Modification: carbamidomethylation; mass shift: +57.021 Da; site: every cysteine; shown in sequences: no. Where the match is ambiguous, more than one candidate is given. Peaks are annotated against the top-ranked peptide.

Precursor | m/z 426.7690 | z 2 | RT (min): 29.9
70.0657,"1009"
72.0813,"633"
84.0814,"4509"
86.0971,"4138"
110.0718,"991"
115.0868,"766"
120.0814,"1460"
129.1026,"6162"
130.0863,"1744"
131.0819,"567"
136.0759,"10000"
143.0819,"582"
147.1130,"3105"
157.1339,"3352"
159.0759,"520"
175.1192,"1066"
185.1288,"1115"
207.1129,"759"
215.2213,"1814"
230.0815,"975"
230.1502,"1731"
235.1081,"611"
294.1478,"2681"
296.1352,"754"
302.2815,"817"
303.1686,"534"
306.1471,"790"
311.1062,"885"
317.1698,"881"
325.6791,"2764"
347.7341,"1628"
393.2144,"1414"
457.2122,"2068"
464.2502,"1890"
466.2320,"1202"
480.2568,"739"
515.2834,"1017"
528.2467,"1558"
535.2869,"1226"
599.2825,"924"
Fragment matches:
84.0814: imm(K-NH3)
86.0971: imm(L/I)
110.0718: imm(H)
129.1026: y1-H2O
130.0863: y1-NH3
131.0819: a2
147.1130: y1
159.0759: b2
296.1352: b3
347.7341: y6++
480.2568: b5
Sequences that fit:
#1 SAHIALLK (probable)
PTMs: none
Mass error: +0.7 ppm
Share of listed intensity explained: 35%
Backbone bonds with an ion: 4 of 7
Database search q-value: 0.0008
Observed mass: 851.523 Da
Apparently also in the isolation window: ALKDSYAAYM[Oxidation]K (3+), giving b2 185.1288, y2 294.1478, y3 457.2122, b5 515.2834, y4 528.2467, y5 599.2825

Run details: Digestion protease: trypsin. Tandem mass spectra were obtained on Q Exactive HF-X by means of HCD fragmentation.